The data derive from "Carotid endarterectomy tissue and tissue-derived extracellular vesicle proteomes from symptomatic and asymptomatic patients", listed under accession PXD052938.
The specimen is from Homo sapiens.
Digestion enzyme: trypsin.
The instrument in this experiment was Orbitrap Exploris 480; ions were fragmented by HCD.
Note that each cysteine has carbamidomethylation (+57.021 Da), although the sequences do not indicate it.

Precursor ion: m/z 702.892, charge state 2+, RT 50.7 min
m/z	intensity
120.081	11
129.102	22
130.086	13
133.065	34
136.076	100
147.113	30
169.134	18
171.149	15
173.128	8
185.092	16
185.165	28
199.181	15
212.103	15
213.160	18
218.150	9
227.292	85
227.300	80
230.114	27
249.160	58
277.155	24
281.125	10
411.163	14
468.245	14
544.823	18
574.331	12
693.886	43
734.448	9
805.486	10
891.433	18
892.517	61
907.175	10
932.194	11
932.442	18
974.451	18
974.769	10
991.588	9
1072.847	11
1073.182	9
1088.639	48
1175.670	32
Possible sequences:
1. QTSPVSAM(diox)LVLVK - 0.85
2. something unlisted - 0.15
Calculated monoisotopic mass: 1403.7694 Da
Intensity explained: 33%
Cleavages seen: 7 of 12
Source protein: EGF-containing fibulin-like extracellular matrix protein 1 (EFEMP1, Q12805)
Protein positions: 441-453
Protein's organism: Homo sapiens
Stretches of unproven order: Q1-T2, M8-V12
Ion assignments: y1 at 147.113, y6 at 734.448, y7 at 805.486, y8 at 892.517, y9 at 991.588, y10 at 1088.639, y10^2 at 544.823, y11 at 1175.670, b2 at 230.114, y1-H2O at 129.102, y1-NH3 at 130.086, b2-H2O at 212.103, prec-H2O^2 at 693.886